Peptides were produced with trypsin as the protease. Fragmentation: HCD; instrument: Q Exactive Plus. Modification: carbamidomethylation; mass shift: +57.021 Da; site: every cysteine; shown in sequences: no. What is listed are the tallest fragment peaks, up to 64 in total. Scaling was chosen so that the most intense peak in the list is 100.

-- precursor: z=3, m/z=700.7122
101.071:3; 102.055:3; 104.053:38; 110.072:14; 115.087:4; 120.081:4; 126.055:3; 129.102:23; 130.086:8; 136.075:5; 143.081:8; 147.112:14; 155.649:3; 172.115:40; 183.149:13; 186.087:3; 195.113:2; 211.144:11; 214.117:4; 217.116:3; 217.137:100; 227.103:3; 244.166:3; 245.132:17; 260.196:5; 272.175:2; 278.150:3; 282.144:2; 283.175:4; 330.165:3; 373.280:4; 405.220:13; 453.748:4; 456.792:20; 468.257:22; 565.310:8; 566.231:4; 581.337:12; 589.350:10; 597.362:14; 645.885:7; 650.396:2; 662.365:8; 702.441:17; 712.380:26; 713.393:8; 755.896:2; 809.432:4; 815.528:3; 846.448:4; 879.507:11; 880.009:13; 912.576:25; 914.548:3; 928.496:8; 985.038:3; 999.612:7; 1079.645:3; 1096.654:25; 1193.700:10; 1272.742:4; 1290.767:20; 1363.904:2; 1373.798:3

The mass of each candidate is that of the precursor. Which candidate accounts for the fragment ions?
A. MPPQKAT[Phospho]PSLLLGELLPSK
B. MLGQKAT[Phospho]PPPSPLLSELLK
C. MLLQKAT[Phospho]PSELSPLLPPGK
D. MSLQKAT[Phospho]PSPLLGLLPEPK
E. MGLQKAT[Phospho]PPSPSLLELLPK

Candidate B, MLGQKAT[Phospho]PPPSPLLSELLK. Series b and y, matched ions: 2 for A, 17 for B, 4 for C, 3 for D and 10 for E.

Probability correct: 99%
Annotation:
  217.14 a2
  104.05 imm(M)
  712.38 b7-H3PO4
  912.58 y8
  1096.65 y10
  129.10 y1-H2O
  456.79 y8^2
  1290.77 y12
  702.44 y6
  245.13 b2
  147.11 y1
  597.36 y11^2
  405.22 b8-H3PO4^2
  183.15 internal-PL-CO
  880.01 y17-H3PO4^2+i
  211.14 internal-PL
  879.51 y17-H3PO4^2
  589.35 y5
  1193.70 y11
  928.50 y17^2
  130.09 y1-NH3
  645.89 y12^2
  999.61 y9
  260.20 y2
  809.43 b8-H3PO4
  1272.74 y12-H2O
  453.75 b9-H3PO4^2
  373.28 y3
  330.17 internal-LSE
  815.53 y7
  186.09 internal-GQ
  985.04 y18^2
  102.06 imm(E)
  101.07 imm(Q)
  1373.80 y13-H3PO4
  1079.65 y10-NH3
  195.11 internal-PP
  282.14 internal-PPS